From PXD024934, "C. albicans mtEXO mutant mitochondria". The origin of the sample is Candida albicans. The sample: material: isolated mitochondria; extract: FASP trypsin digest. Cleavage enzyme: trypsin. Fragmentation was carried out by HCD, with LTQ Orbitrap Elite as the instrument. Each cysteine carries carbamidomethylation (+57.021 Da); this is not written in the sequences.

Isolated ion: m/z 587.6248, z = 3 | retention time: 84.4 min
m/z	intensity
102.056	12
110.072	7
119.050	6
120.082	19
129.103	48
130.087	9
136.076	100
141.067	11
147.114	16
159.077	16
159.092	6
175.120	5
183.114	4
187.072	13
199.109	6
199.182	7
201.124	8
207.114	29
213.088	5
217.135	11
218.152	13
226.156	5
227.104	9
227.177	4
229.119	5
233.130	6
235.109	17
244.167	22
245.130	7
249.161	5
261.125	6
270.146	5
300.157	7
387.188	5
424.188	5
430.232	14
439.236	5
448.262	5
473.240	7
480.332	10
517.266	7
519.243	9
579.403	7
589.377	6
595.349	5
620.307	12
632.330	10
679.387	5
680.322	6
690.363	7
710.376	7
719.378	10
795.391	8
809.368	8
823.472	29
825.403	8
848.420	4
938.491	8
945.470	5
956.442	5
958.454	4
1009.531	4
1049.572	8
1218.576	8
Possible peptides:
  KYFPATPFEYSPDAK (very strong)
Formula: C85H117N17O24
Calculated mass: 1759.8457 Da
Precursor mass error: +3.9 ppm
Protein: Fumarate reductase (OSM2, Q5AKX2)
Organism: Candida albicans
Observed mass: 1759.853 Da
Ion assignments:
102.056  Imm-E
120.082  Imm-F
129.103  y1-H2O
130.087  y1-NH3
136.076  Imm-Y
147.114  y1
201.124  y2-NH3
218.152  y2
270.146  int. PAT
430.232  y4
439.236  b3
517.266  y5
680.322  y6
690.363  b6-H2O
809.368  y7
956.442  y8
Probable co-eluting peptide: GELIKPYYYLDQEK (3+), giving b2 187.072, b3 300.157, y4 519.243, y5 632.330, y6 795.391, y7 958.454, y9 1218.576